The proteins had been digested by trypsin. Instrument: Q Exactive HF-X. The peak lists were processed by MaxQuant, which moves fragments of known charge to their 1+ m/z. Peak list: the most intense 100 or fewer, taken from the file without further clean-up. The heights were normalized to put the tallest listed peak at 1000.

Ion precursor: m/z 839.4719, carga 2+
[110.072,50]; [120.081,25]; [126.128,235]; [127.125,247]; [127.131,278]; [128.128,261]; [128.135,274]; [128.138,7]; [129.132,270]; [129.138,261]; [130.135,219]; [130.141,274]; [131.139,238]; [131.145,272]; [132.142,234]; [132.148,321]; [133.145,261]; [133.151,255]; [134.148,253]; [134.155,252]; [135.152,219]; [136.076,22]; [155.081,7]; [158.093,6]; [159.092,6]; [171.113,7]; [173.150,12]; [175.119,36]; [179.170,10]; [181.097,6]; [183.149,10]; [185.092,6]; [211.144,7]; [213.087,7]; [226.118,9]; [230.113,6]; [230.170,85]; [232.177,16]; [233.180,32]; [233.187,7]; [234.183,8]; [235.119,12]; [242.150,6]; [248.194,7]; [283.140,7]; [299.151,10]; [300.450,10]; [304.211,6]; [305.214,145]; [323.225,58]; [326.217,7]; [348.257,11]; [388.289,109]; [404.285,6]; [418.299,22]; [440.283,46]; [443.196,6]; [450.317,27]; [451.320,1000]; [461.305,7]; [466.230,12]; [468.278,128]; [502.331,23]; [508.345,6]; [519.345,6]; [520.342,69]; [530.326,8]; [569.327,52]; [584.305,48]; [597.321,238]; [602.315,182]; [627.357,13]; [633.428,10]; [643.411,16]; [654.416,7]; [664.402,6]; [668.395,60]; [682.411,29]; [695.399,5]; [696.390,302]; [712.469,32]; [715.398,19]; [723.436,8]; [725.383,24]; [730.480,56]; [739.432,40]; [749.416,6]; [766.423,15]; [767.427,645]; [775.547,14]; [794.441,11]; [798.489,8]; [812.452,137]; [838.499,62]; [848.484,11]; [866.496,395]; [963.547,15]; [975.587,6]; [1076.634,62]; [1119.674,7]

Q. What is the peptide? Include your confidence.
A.
1. (+304.21)-YEVAVPLC(+47.98)K(+304.21) | 90%

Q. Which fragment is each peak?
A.
tag reporter: 126.128
tag reporter: 127.125
tag reporter: 127.131
tag reporter: 128.128
tag reporter: 128.135
tag reporter: 128.138
tag reporter: 129.132
tag reporter: 129.138
tag reporter: 130.135
tag reporter: 130.141
tag reporter: 131.139
tag reporter: 131.145
tag reporter: 132.142
tag reporter: 132.148
tag reporter: 133.145
tag reporter: 133.151
tag reporter: 134.148
tag reporter: 134.155
tag reporter: 135.152
immonium Y: 136.076
int(VA): 171.113
int(PL-28): 183.149
int(PL): 211.144
cleaved tag: 305.214
a1: 440.283
y1: 451.320
b1: 468.278
a2: 569.327
y2-18: 584.305
b2: 597.321
y2: 602.315
a3: 668.395
b3: 696.390
y3: 715.398
a4: 739.432
b4-18: 749.416
b4: 767.427
y4-18: 794.441
y4: 812.452
a5: 838.499
b5-18: 848.484
b5: 866.496
b6: 963.547
b7: 1076.634

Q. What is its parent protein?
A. Kinesin light chain 1 (KLC1, Q07866), residues 229 to 237 (shared; other genes: 2).

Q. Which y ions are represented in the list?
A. y1, y2, y3 and y4.